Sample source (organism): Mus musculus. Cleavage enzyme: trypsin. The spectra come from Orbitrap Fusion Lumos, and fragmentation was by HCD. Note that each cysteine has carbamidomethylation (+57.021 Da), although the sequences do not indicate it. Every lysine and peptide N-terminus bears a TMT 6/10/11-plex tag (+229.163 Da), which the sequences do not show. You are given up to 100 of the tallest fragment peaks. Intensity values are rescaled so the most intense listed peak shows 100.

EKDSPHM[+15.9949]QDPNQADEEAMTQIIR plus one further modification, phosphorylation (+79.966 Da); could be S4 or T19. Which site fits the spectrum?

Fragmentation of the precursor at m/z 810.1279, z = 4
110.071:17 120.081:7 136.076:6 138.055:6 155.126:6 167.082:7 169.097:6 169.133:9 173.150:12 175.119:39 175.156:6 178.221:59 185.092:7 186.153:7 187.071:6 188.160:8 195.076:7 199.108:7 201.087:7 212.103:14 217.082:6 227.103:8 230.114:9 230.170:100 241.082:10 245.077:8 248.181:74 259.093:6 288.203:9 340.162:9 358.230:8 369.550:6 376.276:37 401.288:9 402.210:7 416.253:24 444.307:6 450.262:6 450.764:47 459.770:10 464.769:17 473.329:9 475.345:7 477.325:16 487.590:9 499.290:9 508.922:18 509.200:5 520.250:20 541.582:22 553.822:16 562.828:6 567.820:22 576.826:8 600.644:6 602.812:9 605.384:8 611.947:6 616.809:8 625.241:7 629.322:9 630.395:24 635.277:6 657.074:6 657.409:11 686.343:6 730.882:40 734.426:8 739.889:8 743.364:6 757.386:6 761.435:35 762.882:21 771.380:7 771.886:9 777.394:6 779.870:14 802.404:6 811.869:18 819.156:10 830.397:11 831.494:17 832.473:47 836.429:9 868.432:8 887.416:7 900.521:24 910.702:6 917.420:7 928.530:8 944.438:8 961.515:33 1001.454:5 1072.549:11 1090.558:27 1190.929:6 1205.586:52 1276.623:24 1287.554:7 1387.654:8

The modified site is S4, giving EKDS[+79.9663]PHM[+15.9949]QDPNQADEEAMTQIIR. On the basis of y6 at 761.435, y7 at 832.473 and y10 at 1205.586, the site that fits is S4, not T19.

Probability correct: 0.99
Interpreted peaks:
- imm H, 110.071
- y1, 175.119
- tag ion, 230.170
- y2, 288.203
- int PNQ, 340.162
- y3, 401.288
- b3++, 416.253
- b4-H3PO4++, 450.764
- b5-H3PO4++, 499.290
- b9+++, 541.582
- b6-H3PO4++, 567.820
- b11+++, 611.947
- b6++, 616.809
- int PHM[+15.9949]QD, 625.241
- y5, 630.395
- y6, 761.435
- b9-H3PO4++, 762.882
- b9++, 811.869
- b3, 831.494
- y7, 832.473
- b11-H3PO4++, 868.432
- b4-H3PO4, 900.521
- b11++, 917.420
- y8, 961.515
- y9-H2O, 1072.549
- y9, 1090.558
- y10, 1205.586
- y11, 1276.623
- y12-NH3, 1387.654